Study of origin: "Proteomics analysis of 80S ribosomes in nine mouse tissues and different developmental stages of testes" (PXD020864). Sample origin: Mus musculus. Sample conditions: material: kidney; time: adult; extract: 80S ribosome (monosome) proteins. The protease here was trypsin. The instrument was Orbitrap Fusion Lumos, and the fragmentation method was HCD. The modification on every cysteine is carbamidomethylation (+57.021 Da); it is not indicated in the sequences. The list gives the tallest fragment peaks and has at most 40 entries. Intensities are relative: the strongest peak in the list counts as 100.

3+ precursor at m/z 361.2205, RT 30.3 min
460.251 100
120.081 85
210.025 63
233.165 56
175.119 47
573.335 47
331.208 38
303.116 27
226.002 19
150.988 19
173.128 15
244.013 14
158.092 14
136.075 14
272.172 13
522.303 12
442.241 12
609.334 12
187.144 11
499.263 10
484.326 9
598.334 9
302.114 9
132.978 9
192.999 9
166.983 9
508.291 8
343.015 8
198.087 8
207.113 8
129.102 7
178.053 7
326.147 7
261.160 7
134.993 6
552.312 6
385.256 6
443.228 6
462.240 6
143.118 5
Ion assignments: 158.092 is y1-NH3, 175.119 is y1, 272.172 is y2, 385.256 is y3, 484.326 is y4, 499.263 is b5, 598.334 is b6
Sequence: GDRVAVVLPR (good)
Modified residues: none
Error: -0.7 ppm
Explained intensity: 14%
Bonds covered: 5 of 9
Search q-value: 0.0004
Protein's organism: Mus musculus
Order not fixed by the main ion series: G1-A5